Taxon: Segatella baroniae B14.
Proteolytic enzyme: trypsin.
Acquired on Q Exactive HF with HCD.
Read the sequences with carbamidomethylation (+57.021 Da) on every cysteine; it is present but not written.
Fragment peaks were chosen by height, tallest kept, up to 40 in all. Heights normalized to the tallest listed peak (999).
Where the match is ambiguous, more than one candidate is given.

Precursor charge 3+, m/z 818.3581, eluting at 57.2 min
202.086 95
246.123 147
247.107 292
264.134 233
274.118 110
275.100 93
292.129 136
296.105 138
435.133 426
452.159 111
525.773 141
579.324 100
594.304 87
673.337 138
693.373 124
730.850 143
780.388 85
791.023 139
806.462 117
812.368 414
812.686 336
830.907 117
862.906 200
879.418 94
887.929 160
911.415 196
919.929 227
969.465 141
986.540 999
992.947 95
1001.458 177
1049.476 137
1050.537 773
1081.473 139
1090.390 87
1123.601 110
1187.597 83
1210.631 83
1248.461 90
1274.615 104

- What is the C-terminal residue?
  R, arginine.

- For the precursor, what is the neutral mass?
  2452.052 Da, the result of (m/z minus 1.00728) times 3.

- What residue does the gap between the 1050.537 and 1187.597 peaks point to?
  They sit 137.060 apart, and that matches histidine (H) (residue mass 137.059).

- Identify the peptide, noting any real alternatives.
  QYCYNTYDASHPM[Oxidation]LNGLYAR
Conf.: 0.99

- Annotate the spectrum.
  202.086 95 n/a
246.123 147 n/a
247.107 292 n/a
264.134 233 a(2)
274.118 110 b(2)-H2O
275.100 93 b(2)-NH3
292.129 136 b(2)
296.105 138 n/a
435.133 426 b(3)-NH3
452.159 111 b(3)
525.773 141 y(9)^2+
579.324 100 y(5)
594.304 87 y(10)^2+
673.337 138 y(12)^2+
693.373 124 y(6)
730.850 143 y(13)^2+
780.388 85 n/a
791.023 139 n/a
806.462 117 n/a
812.368 414 n/a
812.686 336 p-NH3^3+
830.907 117 y(15)-CH4SO^2+
862.906 200 y(15)^2+
879.418 94 n/a
887.929 160 y(16)-CH4SO^2+
911.415 196 y(16)-NH3^2+
919.929 227 y(16)^2+
969.465 141 y(17)-CH4SO^2+
986.540 999 y(9)-CH4SO
992.947 95 y(17)-NH3^2+
1001.458 177 y(17)^2+
1049.476 137 y(18)-CH4SO^2+
1050.537 773 y(9)
1081.473 139 y(18)^2+
1090.390 87 b(8)-H2O
1123.601 110 y(10)-CH4SO
1187.597 83 y(10)
1210.631 83 y(11)-CH4SO
1248.461 90 b(10)-H2O
1274.615 104 n/a

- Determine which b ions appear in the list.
  b2 and b3.

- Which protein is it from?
  Outer membrane protein (PBR_0331, D8DXY2), residues 103 to 122.